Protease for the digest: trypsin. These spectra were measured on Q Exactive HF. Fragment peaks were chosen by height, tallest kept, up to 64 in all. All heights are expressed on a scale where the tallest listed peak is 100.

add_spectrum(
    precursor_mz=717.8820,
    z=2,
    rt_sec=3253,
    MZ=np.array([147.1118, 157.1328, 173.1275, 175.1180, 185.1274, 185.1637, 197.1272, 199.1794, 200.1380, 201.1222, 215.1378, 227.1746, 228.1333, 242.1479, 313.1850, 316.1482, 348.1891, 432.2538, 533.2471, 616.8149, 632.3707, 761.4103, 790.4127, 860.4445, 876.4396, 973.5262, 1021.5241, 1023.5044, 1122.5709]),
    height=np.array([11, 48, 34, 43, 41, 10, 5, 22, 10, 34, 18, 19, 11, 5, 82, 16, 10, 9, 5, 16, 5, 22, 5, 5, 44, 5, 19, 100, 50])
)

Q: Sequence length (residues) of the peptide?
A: 13 residues long.

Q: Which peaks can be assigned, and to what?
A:
175.12 y1 +R
432.25 y4 +SAV
632.37 y6 +TV
761.41 y7 +E
876.44 y8 +D
1023.50 y9 +F
1122.57 y10 +V
185.13 b2 +AL
313.19 b3 +Q
616.81 y11-H2O(2+)
157.13 a2
173.13 internal-TV-CO
200.14 internal-QV-CO
201.12 internal-TV
228.13 internal-QV
242.15 internal-LQ

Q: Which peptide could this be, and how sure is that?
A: ALQVFDETVSAVR
Chance of being right: 99%

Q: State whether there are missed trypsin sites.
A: Zero missed sites.

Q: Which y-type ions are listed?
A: y1, y4, y6, y7, y8, y9 and y10.

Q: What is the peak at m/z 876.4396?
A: Peak m/z 876.4396 -> y8: the last 8 residues (DETVSAVR), charge 1+.